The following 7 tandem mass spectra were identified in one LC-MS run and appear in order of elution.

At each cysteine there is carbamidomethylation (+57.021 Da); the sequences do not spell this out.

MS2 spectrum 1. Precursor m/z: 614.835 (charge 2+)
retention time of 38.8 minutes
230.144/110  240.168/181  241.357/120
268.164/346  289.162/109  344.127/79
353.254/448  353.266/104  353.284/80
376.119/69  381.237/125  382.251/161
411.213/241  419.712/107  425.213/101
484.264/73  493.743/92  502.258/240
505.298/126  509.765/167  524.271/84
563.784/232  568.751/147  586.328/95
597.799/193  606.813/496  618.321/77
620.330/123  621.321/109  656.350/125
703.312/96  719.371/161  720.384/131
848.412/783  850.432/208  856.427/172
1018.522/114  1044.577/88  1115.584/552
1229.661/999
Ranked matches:
1) LPGIPMDETKK 99%
Mods: none; Calculated monoisotopic mass: 1227.6533 Da; Matched intensity: 32%; Bond coverage: 6 of 10; Protein match: Starch-binding associating with outer membrane (SAMN05444388_101373, A0A1M5GES7)
Annotation: 240.168: a3; 268.164: b3; 344.127: internal PMD; 376.119: internal MDE; 505.298: y4; 509.765: y9 2+; 620.330: y5; 848.412: y7; 1018.522: y9; 1115.584: y10

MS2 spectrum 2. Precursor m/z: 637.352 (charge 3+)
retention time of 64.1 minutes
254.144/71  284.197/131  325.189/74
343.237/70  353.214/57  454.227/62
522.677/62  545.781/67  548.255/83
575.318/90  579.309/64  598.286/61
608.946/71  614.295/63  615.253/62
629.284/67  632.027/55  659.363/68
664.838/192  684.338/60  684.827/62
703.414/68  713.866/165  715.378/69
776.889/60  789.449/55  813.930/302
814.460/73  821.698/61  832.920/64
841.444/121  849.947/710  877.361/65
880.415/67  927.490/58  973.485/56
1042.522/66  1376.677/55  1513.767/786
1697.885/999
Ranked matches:
1) VIALSVDGLDSHKEWIK 99%
Mods: none; Calculated monoisotopic mass: 1909.0309 Da; Matched intensity: 49%; Bond coverage: 7 of 16; Protein match: Alkyl hydroperoxide reductase subunit AhpC (Peroxiredoxin) (SAMN05444388_102599, A0A1M5JLQ9)
Annotation: 284.197: b3; 575.318: y4; 659.363: b13-H2O 2+; 703.414: y5; 713.866: y12 2+; 813.930: y14 2+; 1042.522: y8; 1513.767: y13; 1697.885: y15

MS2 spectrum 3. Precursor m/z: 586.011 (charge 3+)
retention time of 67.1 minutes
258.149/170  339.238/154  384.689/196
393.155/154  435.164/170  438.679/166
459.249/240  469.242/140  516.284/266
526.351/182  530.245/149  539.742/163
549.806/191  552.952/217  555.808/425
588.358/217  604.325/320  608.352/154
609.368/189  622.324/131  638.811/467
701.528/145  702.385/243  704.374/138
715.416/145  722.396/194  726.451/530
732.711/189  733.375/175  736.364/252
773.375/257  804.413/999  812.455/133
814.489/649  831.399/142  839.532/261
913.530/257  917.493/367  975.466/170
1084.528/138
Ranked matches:
1) KLLISNGLIAESEAIGK 90%
Mods: none; Calculated monoisotopic mass: 1755.0142 Da; Matched intensity: 29%; Bond coverage: 5 of 16
Annotation: 459.249: y9 2+; 604.325: y6; 726.451: b7; 733.375: y7; 804.413: y8; 839.532: b8; 917.493: y9

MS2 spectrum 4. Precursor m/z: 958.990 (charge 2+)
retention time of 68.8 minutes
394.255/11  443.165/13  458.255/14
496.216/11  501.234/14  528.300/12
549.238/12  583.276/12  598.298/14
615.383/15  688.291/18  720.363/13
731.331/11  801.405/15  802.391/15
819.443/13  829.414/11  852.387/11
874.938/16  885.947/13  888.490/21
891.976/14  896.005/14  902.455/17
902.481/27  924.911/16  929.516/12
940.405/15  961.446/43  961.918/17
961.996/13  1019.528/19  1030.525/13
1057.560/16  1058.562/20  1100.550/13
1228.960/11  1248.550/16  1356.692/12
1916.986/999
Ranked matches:
1) DKTIEDVVEASDQLNLK 90%
Mods: none; Calculated monoisotopic mass: 1915.9739 Da; Matched intensity: 69%; Bond coverage: 7 of 16
Annotation: 458.255: b4; 615.383: y5; 801.405: b7; 829.414: b15 2+; 885.947: b16 2+; 888.490: y8; 1100.550: b10; 1916.986: parent

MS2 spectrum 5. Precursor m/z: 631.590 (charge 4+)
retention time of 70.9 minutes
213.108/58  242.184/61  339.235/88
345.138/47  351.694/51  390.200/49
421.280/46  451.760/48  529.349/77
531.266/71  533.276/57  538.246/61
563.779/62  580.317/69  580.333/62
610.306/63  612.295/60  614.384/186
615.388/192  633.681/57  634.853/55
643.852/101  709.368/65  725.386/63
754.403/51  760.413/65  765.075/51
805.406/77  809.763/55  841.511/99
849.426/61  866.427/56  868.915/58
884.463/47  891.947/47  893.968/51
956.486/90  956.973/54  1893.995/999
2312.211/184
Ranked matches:
1) VISALKEEFGYTNVMQVPKLEK 90%
Mods: none; Calculated monoisotopic mass: 2522.3454 Da; Matched intensity: 19%; Bond coverage: 6 of 21; Protein match: Large ribosomal subunit protein uL5 (rplE, A5FMY8)
Annotation: 610.306: b11-H2O 2+; 614.384: y5; 634.853: y11-H2O 2+; 643.852: y11 2+; 725.386: y12 2+; 841.511: y7; 891.947: y15 2+; 956.486: y16 2+

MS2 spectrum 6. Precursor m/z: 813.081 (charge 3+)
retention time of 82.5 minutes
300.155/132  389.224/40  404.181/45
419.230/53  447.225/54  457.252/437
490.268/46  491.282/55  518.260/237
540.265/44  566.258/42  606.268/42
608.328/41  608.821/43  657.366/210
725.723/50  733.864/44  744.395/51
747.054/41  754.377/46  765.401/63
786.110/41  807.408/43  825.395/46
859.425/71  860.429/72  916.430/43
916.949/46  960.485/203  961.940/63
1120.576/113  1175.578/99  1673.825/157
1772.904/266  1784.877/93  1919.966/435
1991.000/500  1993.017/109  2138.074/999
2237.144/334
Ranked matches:
1) AEVFAFVESELKDLDSSLPNAR 99%
Mods: none; Calculated monoisotopic mass: 2436.2173 Da; Matched intensity: 77%; Bond coverage: 10 of 21; Protein match: Starch-binding associating with outer membrane (SAMN05444388_101539, A0A1M5GS20)
Annotation: 300.155: b3; 419.230: a4; 447.225: b4; 457.252: y4; 490.268: a5; 518.260: b5; 657.366: y6; 744.395: y7; 807.408: parent-NH3 3+; 859.425: y8; 860.429: y8 isotope; 960.485: y17 2+; 1673.825: y15; 1772.904: y16; 1919.966: y17; 1991.000: y18; 2138.074: y19; 2237.144: y20

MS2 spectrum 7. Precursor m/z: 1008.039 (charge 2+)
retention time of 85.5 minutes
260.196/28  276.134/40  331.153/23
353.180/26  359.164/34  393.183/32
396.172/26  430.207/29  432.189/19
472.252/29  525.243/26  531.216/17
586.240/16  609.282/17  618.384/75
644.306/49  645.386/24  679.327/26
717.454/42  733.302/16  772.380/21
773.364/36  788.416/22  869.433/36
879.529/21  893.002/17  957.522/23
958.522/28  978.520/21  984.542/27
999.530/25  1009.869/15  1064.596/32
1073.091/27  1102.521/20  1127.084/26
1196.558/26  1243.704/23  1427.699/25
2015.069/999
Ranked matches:
1) TPMSNLQFLTFFINTIK 90%
Mods: none; Calculated monoisotopic mass: 2014.0598 Da; Matched intensity: 58%; Bond coverage: 6 of 16
Annotation: 260.196: y2; 531.216: b5; 644.306: b6; 957.522: y16 2+; 999.530: parent-NH3 2+; 1243.704: y10; 1427.699: b12; 2015.069: parent

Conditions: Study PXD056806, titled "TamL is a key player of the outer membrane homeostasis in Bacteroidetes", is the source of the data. The material is from Flavobacterium johnsoniae. The study asks what the TamA-like lipoprotein TamL does in the Bacteroidota Flavobacterium johnsoniae, using an IPTG-controlled TamL depletion strain. Cells were grown with IPTG (TamL expressed) or without it (TamL depleted), and outer membrane fractions and outer membrane vesicles were compared by label-free proteomics, with lipidomics and pull-downs as further analyses. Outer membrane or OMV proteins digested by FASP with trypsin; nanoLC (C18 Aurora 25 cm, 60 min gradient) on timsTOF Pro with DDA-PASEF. Conditions of this sample: medium: CYE medium. Protease used: trypsin. Spectra were acquired on timsTOF Pro.